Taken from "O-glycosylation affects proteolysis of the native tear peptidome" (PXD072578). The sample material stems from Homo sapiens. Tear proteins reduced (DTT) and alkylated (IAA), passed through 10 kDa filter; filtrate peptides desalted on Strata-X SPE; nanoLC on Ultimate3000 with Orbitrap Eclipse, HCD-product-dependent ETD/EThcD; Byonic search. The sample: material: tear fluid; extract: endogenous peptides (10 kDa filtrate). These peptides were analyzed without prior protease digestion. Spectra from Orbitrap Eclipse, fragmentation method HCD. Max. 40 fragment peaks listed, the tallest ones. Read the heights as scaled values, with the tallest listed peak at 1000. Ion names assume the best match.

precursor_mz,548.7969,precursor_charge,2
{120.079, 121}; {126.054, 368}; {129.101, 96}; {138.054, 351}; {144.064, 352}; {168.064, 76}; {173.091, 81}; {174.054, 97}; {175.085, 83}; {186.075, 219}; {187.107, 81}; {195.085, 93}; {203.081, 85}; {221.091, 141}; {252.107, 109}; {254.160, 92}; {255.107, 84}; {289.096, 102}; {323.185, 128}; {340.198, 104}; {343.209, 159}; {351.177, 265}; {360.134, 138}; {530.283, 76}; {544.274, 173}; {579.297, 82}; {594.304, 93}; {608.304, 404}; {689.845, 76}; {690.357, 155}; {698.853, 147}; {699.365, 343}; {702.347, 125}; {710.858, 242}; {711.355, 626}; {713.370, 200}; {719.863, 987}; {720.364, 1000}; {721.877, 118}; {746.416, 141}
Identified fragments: {"746.416": "y7", "195.085": "b2 +HG", "252.107": "b3 +G", "351.177": "b4 +V", "690.357": "b8", "120.079": "imm F"}
Suggested sequence: HGGVPGGKQFI, 90%
Formula: C50H77N15O13
Precursor error: -3.0 ppm
Cleavages seen: 4 of 10
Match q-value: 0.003
Protein match: Extracellular glycoprotein lacritin (LACRT, Q9GZZ8)
Stretches of unproven order: H1-G2, P5-K8, Q9-I11